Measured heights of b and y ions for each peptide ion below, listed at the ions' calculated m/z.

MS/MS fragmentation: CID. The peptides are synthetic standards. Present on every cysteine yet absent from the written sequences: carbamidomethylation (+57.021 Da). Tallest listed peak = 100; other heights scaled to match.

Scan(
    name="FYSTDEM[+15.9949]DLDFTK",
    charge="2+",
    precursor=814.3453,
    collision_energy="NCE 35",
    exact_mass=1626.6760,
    mzs=[248.160, 311.139, 395.229, 398.171, 443.205, 499.219, 507.726, 510.256, 565.240, 614.246, 615.763, 623.340, 659.279, 738.367, 740.811, 743.288, 885.402, 890.324, 1005.351, 1014.445, 1118.435, 1129.472, 1230.519, 1233.462, 1317.552, 1380.530, 1480.615, 1481.578],
    intensities=[3.2, 15.4, 13.6, 8.8, 0.2, 0.9, 0.6, 24.3, 3.6, 8.0, 3.8, 10.5, 18.6, 15.9, 14.1, 2.9, 19.7, 2.4, 5.3, 30.2, 7.7, 32.4, 32.8, 13.6, 100.0, 6.0, 0.8, 4.7],
    ion=["y2", "b2", "y3", "b3", "y7++", "b4", "y8++", "y4", "y9++", "b5", "y10++", "y5", "y11++", "y6", "y12++", "b6", "y7", "b7", "b8", "y8", "b9", "y9", "y10", "b10", "y11", "b11", "y12", "b12"]
)

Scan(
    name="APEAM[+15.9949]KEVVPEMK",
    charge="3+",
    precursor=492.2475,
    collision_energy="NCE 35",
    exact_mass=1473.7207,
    mzs=[147.113, 169.097, 204.102, 252.628, 278.153, 298.140, 302.162, 322.657, 351.696, 369.177, 387.179, 407.196, 416.218, 436.713, 480.265, 486.247, 504.249, 516.212, 553.783, 589.301, 599.295, 603.317, 644.307, 653.823, 664.815, 702.349, 702.385, 773.350, 831.428, 872.418, 959.523, 971.487, 1106.558],
    intensities=[1.9, 12.4, 0.5, 11.8, 33.7, 7.9, 2.4, 0.7, 3.8, 3.1, 13.5, 5.5, 1.4, 30.5, 30.7, 47.1, 60.6, 6.8, 5.3, 32.4, 33.4, 18.1, 15.9, 100.0, 7.8, 36.5, 36.5, 3.0, 1.6, 7.8, 0.1, 8.6, 0.1],
    ion=["y1", "b2", "y3++", "y4++", "y2", "b3", "y5++", "b6++", "y6++", "b4", "b7++", "y3", "y7++", "b8++", "y8++", "b9++", "y4", "b5", "y9++", "y10++", "b11++", "y5", "b6", "y11++", "b12++", "y12++", "y6", "b7", "y7", "b8", "y8", "b9", "y9"]
)

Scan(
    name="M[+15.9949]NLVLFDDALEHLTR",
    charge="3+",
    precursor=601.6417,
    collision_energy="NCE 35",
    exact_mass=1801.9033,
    mzs=[175.119, 195.129, 262.086, 276.167, 328.180, 375.170, 384.722, 389.251, 420.240, 474.238, 477.754, 526.310, 535.267, 587.322, 608.801, 655.352, 665.344, 707.837, 714.878, 734.391, 764.379, 768.436, 771.420, 814.903, 828.441, 839.473, 849.417, 954.500, 964.444, 1035.482, 1069.527, 1148.566, 1216.596, 1277.608],
    intensities=[1.8, 0.1, 11.2, 3.0, 0.7, 22.4, 1.5, 2.7, 4.1, 9.9, 11.0, 6.7, 10.1, 9.1, 17.8, 5.9, 83.3, 2.4, 100.0, 1.2, 2.0, 3.3, 37.7, 0.7, 8.8, 1.6, 1.3, 1.6, 0.9, 0.8, 1.1, 0.1, 0.5, 0.2],
    ion=["y1", "y3++", "b2", "y2", "y5++", "b3", "y6++", "y3", "y7++", "b4", "y8++", "y4", "y9++", "b5", "y10++", "y5", "y11++", "b12++", "y12++", "b6", "b13++", "y6", "y13++", "b14++", "y14++", "y7", "b7", "y8", "b8", "b9", "y9", "b10", "y10", "b11"]
)

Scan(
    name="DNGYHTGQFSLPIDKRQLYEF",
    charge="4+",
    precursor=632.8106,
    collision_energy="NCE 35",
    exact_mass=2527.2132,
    mzs=[230.077, 287.099, 294.114, 295.129, 328.515, 344.638, 366.857, 373.149, 404.552, 450.162, 458.192, 510.712, 554.228, 558.602, 571.276, 595.317, 610.636, 610.770, 614.325, 648.007, 653.322, 654.851, 659.297, 688.269, 693.693, 711.393, 745.290, 745.371, 754.909, 773.352, 805.069, 828.443, 837.400, 855.436, 873.349, 892.473, 915.450, 920.983, 971.507, 979.479, 983.531, 1020.417, 1098.558, 1107.449, 1117.553, 1121.568, 1211.642, 1220.533, 1308.695, 1317.586, 1430.670, 1545.697],
    intensities=[4.4, 1.8, 0.7, 0.9, 0.3, 0.5, 0.3, 3.8, 1.7, 1.8, 1.9, 3.2, 4.3, 2.4, 4.5, 4.6, 3.8, 3.8, 3.5, 3.3, 2.0, 100.0, 0.7, 4.5, 4.2, 16.7, 4.3, 4.3, 49.4, 3.3, 4.7, 81.2, 1.5, 3.7, 6.2, 4.9, 0.4, 4.1, 3.6, 0.2, 2.6, 2.0, 0.8, 1.1, 0.2, 0.1, 0.1, 1.7, 0.2, 0.2, 0.1, 0.1],
    ion=["b2", "b3", "b5++", "y2", "y7+++", "b6++", "y8+++", "b7++", "y9+++", "b4", "y3", "b9++", "b10++", "b15+++", "y4", "y14+++", "b16+++", "b11++", "y15+++", "y16+++", "b17+++", "y10++", "b12++", "b6", "y17+++", "y11++", "b7", "b19+++", "y12++", "b14++", "y20+++", "y13++", "b15++", "y6", "b8", "y14++", "b16++", "y15++", "y16++", "b17++", "y7", "b9", "y8", "b10", "b19++", "y18++", "y9", "b11", "y10", "b12", "b13", "b14"]
)

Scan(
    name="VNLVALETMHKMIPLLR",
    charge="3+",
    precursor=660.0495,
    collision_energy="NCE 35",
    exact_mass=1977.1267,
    mzs=[201.147, 214.119, 249.674, 288.203, 306.216, 327.203, 401.287, 426.271, 497.308, 498.340, 504.313, 554.795, 569.833, 610.392, 611.424, 618.842, 620.357, 684.878, 739.435, 740.904, 741.420, 742.464, 776.939, 789.431, 826.473, 840.483, 870.559, 883.015, 902.515, 940.036, 971.523, 1007.618, 1108.582, 1138.659, 1236.677, 1239.706],
    intensities=[1.1, 7.6, 0.9, 3.1, 0.6, 12.4, 2.4, 9.1, 3.6, 22.0, 4.4, 7.0, 17.3, 6.1, 9.9, 10.5, 21.9, 14.2, 5.7, 38.9, 38.9, 17.6, 100.0, 9.5, 72.2, 6.7, 2.5, 50.2, 6.7, 11.4, 1.9, 1.9, 4.9, 0.6, 0.4, 0.3],
    ion=["y3++", "b2", "y4++", "y2", "y5++", "b3", "y3", "b4", "b5", "y4", "y8++", "b10++", "y9++", "b6", "y5", "b11++", "y10++", "y11++", "b7", "b13++", "y12++", "y6", "y13++", "b14++", "y14++", "b8", "y7", "y15++", "b16++", "y16++", "b9", "y8", "b10", "y9", "b11", "y10"]
)

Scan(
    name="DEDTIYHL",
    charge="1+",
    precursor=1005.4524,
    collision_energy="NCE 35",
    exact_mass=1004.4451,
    mzs=[360.104, 432.224, 461.151, 545.308, 574.235, 646.356, 737.299, 761.383, 874.358, 890.425],
    intensities=[2.2, 41.2, 4.9, 5.1, 7.3, 23.8, 20.3, 27.2, 100.0, 91.0],
    ion=["b3", "y3", "b4", "y4", "b5", "y5", "b6", "y6", "b7", "y7"]
)

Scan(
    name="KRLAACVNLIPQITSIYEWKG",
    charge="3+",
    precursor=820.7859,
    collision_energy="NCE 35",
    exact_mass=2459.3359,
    mzs=[235.166, 260.132, 285.203, 350.700, 390.214, 398.205, 398.287, 400.234, 441.721, 457.255, 469.325, 492.245, 513.797, 519.256, 540.362, 548.787, 570.340, 618.866, 661.343, 682.320, 682.895, 700.392, 717.885, 739.437, 774.427, 789.961, 795.404, 799.461, 831.448, 833.477, 880.983, 882.436, 890.019, 913.504, 971.551, 983.483, 996.517, 1026.588, 1036.072, 1088.577, 1096.567, 1129.112, 1139.672, 1166.628, 1224.626, 1236.724, 1321.679, 1364.783, 1434.763, 1477.867, 1547.847, 1661.890],
    intensities=[0.2, 0.6, 1.6, 0.7, 6.0, 2.0, 2.0, 1.8, 2.6, 5.3, 3.2, 0.9, 27.5, 3.4, 4.2, 1.7, 65.4, 2.3, 58.4, 12.6, 12.6, 5.5, 12.7, 16.3, 7.0, 13.6, 9.2, 8.7, 0.7, 1.7, 2.7, 7.4, 6.2, 7.1, 4.9, 13.4, 1.2, 8.0, 23.0, 1.2, 9.3, 29.8, 57.3, 2.5, 2.7, 0.3, 100.0, 0.5, 3.2, 0.2, 0.2, 0.1],
    ion=["b4++", "y4++", "b2", "b6++", "y3", "y6++", "b3", "b7++", "y7++", "b8++", "b4", "y8++", "b9++", "y4", "b5", "y9++", "b10++", "b11++", "y11++", "y5", "b12++", "b6", "y12++", "b13++", "y13++", "b14++", "y6", "b7", "y14++", "b15++", "y15++", "y7", "b16++", "b8", "b17++", "y8", "y17++", "b9", "b18++", "y19++", "y9", "b19++", "b10", "y20++", "y10", "b11", "y11", "b12", "y12", "b13", "y13", "y14"]
)

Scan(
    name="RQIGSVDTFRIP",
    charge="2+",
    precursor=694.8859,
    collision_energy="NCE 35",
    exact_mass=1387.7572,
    mzs=[229.155, 285.167, 321.190, 374.703, 385.256, 398.251, 424.237, 429.227, 455.272, 496.264, 532.324, 580.812, 616.835, 633.372, 637.354, 641.373, 748.399, 756.400, 857.448, 934.499, 991.521, 1004.516, 1104.605, 1232.663],
    intensities=[1.9, 1.7, 1.6, 1.4, 1.9, 4.4, 0.6, 1.2, 0.9, 4.5, 4.9, 100.0, 1.6, 79.0, 31.4, 9.1, 3.2, 85.9, 6.2, 0.9, 6.8, 1.1, 2.3, 7.5],
    ion=["y2", "b2", "b6++", "y6++", "y3", "b3", "y7++", "b8++", "b4", "y9++", "y4", "b10++", "y11++", "y5", "b11++", "b6", "y6", "b7", "b8", "y8", "y9", "b9", "y10", "y11"]
)